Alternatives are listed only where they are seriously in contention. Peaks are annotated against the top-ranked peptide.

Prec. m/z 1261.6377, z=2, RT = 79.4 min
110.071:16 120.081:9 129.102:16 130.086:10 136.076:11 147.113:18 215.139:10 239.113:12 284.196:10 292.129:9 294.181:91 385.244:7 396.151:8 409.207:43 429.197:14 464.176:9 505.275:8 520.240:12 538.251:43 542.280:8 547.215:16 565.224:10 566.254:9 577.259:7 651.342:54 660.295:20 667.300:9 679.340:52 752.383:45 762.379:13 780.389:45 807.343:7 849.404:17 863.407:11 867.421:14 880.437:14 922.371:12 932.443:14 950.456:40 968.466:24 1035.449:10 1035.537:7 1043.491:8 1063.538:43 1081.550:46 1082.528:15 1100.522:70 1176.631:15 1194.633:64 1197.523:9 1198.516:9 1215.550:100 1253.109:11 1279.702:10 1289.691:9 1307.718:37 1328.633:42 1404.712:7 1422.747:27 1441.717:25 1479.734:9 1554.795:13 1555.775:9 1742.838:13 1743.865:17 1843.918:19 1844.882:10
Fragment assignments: y1 +K = 147.113; y2 +F = 294.181; y3 +D = 409.207; y4 +E = 538.251; y6 +TL = 752.383; y7 +Q = 880.437; y9 +GY = 1100.522; y10 +N(+0.98) = 1215.550; y11 +L = 1328.633; y12 +L = 1441.717; y13 +L = 1554.795; y16 +TST = 1843.918; b3 +IGL = 284.196; b5 +EE = 542.280; b6 +H = 679.340; b7 +T = 780.389; b8 +S = 867.421; b9 +T = 968.466; b10 +L = 1081.550; b11 +L = 1194.633; b12 +L = 1307.718; b13 +N(+0.98) = 1422.747; y1-H2O = 129.102; y1-NH3 = 130.086; y4-H2O = 520.240; y7-NH3 = 863.407; y10-NH3 = 1198.516; b7-H2O = 762.379; b8-H2O = 849.404; b9-H2O = 950.456; b10-H2O = 1063.538; b11-H2O = 1176.631; a6 = 651.342; int. TL = 215.139; int. HT = 239.113; int. YQ = 292.129; int. EEH = 396.151; int. GLEE = 429.197; int. N(+0.98)GYQ = 464.176; immonium H = 110.071; immonium F = 120.081; immonium Y = 136.076
Sequence: IGLEEHTSTLLLN(+0.98)GYQTLEDFK
Certainty: 0.99
Modified residues: deamidation on N13 | Elemental formula: C113H176N26O39 | Precursor error: +0.8 ppm | Intensity explained: 82% | Bond coverage: 16 of 21 | Protein match: SAM and SH3 domain-containing protein 3 (SASH3, O75995)

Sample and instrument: Sampled organism(s): Homo sapiens. Recorded for this sample: clinical group: histologically normal; time: adult; material: B cells; extract: basic reversed-phase peptide fractionation; method: basic reversed-phase fractionation, LTQ Orbitrap Elite; fraction: 15. Proteins were proteolysed with trypsin. Fragment ions were generated by HCD.